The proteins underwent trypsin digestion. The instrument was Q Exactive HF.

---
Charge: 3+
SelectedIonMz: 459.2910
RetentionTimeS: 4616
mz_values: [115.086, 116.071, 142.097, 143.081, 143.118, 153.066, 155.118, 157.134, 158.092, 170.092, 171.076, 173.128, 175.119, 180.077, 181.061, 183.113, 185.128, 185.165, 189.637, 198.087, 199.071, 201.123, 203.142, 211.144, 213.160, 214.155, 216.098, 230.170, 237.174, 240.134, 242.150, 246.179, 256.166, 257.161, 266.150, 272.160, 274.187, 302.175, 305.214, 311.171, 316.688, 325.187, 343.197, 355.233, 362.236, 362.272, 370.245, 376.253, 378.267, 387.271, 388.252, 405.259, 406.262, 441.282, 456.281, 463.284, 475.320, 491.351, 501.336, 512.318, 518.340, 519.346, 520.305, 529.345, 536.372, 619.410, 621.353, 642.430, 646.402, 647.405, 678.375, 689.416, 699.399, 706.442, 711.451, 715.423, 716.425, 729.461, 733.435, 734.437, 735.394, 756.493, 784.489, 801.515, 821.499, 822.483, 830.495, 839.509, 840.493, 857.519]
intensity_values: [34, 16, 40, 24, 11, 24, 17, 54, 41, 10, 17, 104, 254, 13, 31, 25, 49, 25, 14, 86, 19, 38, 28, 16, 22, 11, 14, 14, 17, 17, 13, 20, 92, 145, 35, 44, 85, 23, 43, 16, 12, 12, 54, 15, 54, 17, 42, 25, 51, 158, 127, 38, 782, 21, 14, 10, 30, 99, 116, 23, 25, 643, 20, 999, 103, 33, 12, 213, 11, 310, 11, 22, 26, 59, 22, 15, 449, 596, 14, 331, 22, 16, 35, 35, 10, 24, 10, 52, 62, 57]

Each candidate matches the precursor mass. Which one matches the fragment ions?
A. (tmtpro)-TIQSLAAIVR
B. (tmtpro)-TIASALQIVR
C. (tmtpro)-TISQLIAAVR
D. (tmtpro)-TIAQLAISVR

The answer is (tmtpro)-TIQSLAAIVR, option A. How many b and y ions match? 11 for A, 6 for B, 8 for C and 5 for D.

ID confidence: almost certain
Interpreted peaks: 115.086: internal-AA-CO; 143.081: internal-AA; 157.134: internal-LA-CO; 158.092: y1-NH3; 173.128: internal-SL-CO; 175.119: y1; 183.113: internal-SL-H2O; 185.128: internal-LA; 185.165: internal-IV-CO; 198.087: internal-QS-H2O; 201.123: internal-SL; 213.160: internal-IV; 214.155: internal-IQ-CO; 216.098: internal-QS; 242.150: internal-IQ; 256.166: internal-LAA; 257.161: y2-NH3; 272.160: internal-SLA; 274.187: y2; 305.214: whole tag; 343.197: internal-SLAA; 355.233: internal-AAIV; 370.245: y3-NH3; 378.267: a1; 387.271: y3; 406.262: b1; 441.282: y4-NH3; 491.351: a2; 501.336: b2-H2O; 512.318: y5-NH3; 519.346: b2; 529.345: y5; 619.410: a3; 642.430: y6; 647.405: b3; 706.442: a4; 711.451: y7-H2O; 716.425: b4-H2O; 729.461: y7; 734.437: b4; 830.495: b5-NH3; 839.509: y8-H2O; 840.493: y8-NH3; 857.519: y8